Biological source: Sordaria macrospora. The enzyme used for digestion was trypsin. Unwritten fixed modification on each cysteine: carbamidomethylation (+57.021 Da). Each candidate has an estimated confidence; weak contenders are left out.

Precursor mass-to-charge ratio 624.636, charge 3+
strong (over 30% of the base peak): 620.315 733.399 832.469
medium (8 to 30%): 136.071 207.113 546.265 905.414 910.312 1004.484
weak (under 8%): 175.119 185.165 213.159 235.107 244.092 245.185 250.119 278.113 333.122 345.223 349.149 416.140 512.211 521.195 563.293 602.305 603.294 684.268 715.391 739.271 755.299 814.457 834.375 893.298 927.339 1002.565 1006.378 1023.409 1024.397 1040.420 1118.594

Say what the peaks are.
y1 +R 175.119; y3 +GL 345.223; y4 +W[+31.9898] 563.293; y5 +G 620.315; y6 +L 733.399; y7 +V 832.469; y9 +GI 1002.565; b2 +AY 235.107; b3 +N 349.149; b4 +Y 512.211; b6 +NE 755.299; b8 +DG 927.339; b9 +I 1040.420; y4-17 546.265; y5-17 603.294; b8-17 910.312; b9-17 1023.409; a2 207.113; int IV-28 185.165; int IV 213.159; int NE 244.092; int YN-28 250.119; int YN 278.113; int NEDG 416.140; int NYNE 521.195

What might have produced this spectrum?
AYNYNEDGIVLGW[+31.9898]GLR
Estimated confidence: probable, 90%
Also possible: none close

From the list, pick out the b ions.
b2, b3, b4, b6, b8 and b9.

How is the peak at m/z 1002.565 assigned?
Ion: y9. m/z: 1002.565. Corresponds to the last 9 residues (GIVLGWGLR), charge 1+.

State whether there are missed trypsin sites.
No, none.

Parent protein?
Pyrroloquinoline quinone-dependent pyranose dehydrogenase beta-propeller domain-containing protein (SMACR_09305, A0A8S8ZWW0), residues 201 to 216.